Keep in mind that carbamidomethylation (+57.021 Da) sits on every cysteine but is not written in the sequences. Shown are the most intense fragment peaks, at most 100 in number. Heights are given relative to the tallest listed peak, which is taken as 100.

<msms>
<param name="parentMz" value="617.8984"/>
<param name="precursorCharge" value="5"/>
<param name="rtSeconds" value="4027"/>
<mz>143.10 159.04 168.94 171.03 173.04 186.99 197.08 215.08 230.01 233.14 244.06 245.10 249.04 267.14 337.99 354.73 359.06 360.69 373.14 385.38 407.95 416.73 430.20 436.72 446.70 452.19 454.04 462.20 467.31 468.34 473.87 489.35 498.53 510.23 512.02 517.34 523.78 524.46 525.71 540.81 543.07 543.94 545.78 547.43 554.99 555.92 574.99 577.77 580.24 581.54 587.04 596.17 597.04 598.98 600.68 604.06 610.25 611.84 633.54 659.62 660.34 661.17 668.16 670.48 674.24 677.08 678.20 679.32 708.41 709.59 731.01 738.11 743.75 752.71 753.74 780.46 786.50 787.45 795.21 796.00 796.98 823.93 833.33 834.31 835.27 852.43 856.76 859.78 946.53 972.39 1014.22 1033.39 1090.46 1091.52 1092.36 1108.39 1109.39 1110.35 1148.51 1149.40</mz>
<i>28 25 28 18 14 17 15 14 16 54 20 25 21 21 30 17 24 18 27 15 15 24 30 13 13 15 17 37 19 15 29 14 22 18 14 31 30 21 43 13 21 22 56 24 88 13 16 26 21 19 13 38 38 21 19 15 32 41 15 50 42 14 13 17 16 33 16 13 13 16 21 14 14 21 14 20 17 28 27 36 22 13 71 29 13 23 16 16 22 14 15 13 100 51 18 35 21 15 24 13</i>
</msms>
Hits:
* EHVETVHYLPM[Oxidation]NDSVGLDSIYAHDSLK (very strong, 99%)
Modifications: oxidation on M11
Chemical formula: C135H205N35O46S
Theoretical neutral mass: 3084.4499 Da
Error: +1.9 ppm
Intensity explained: 29%
Taxon: Filifactor alocis
Measured neutral mass: 3084.456 Da
Stretches of unproven order: E1-H2, V3-T5, V6-H7, Y8-L9, P10-M11, N12-S14, V15-L17, A22-H23, D24-K27
Annotated peaks: {"b2-18": 249.04, "b2": 267.14, "b7(2+)": 416.73, "y4": 462.20, "y9(2+)": 517.34, "b9(2+)": 554.99, "b5": 596.17, "y6": 670.48, "b11(2+)": 677.08, "y13(2+)": 709.59, "y7": 833.33, "y7 M+1": 834.31, "y8": 946.53, "y9": 1033.39, "b9-18": 1090.46, "b9-18 M+1": 1091.52, "b9": 1108.39, "b9 M+1": 1109.39, "y10": 1148.51, "y10 M+1": 1149.40}

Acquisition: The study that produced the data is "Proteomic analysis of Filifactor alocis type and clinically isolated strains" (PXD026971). Source organism: Filifactor alocis. Digested with trypsin. Measured on Orbitrap Fusion (HCD). The fragment scans are low resolution (about ±0.5 m/z).